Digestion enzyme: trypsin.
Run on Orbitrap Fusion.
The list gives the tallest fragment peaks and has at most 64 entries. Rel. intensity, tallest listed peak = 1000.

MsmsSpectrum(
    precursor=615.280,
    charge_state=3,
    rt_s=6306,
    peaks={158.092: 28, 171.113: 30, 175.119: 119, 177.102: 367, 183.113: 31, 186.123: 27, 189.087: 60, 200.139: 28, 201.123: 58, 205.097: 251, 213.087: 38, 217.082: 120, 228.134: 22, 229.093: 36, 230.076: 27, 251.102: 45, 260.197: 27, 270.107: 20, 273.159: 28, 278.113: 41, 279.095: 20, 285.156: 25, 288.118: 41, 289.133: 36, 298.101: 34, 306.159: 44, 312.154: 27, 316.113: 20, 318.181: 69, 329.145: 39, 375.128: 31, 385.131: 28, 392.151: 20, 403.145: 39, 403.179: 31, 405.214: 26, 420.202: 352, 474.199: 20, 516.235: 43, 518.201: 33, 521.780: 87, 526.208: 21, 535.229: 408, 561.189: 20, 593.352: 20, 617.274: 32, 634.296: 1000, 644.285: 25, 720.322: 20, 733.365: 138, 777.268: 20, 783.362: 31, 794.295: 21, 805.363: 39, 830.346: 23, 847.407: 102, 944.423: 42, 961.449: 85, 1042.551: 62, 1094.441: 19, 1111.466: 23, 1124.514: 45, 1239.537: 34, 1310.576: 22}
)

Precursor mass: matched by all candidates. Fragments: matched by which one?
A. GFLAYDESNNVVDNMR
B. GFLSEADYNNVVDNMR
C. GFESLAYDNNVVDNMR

The answer is GFLSEADYNNVVDNMR, option B.

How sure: 99%
Explained peaks: 175.12 (y1 +R); 306.16 (y2 +M); 420.20 (y3 +N); 535.23 (y4 +D); 634.30 (y5 +V); 733.37 (y6 +V); 847.41 (y7 +N); 961.45 (y8 +N); 1124.51 (y9 +Y); 1239.54 (y10 +D); 1310.58 (y11 +A); 205.10 (b2 +GF); 318.18 (b3 +L); 405.21 (b4 +S); 720.32 (b7 +EAD); 1111.47 (b10 +YNN); 158.09 (y1-NH3); 289.13 (y2-NH3); 403.18 (y3-NH3); 518.20 (y4-NH3); 617.27 (y5-NH3); 944.42 (y8-NH3); 1094.44 (b10-NH3); 177.10 (a2); 183.11 (internal LS-H2O); 189.09 (internal SE-CO); 201.12 (internal LS); 217.08 (internal SE); 229.09 (internal NN); 230.08 (internal DN); 251.10 (internal DY-CO); 270.11 (internal SEA-H2O); 278.11 (internal YN); 279.10 (internal DY); 288.12 (internal SEA); 298.10 (internal EAD-H2O); 316.11 (internal EAD); 329.15 (internal VDN); 403.15 (internal SEAD)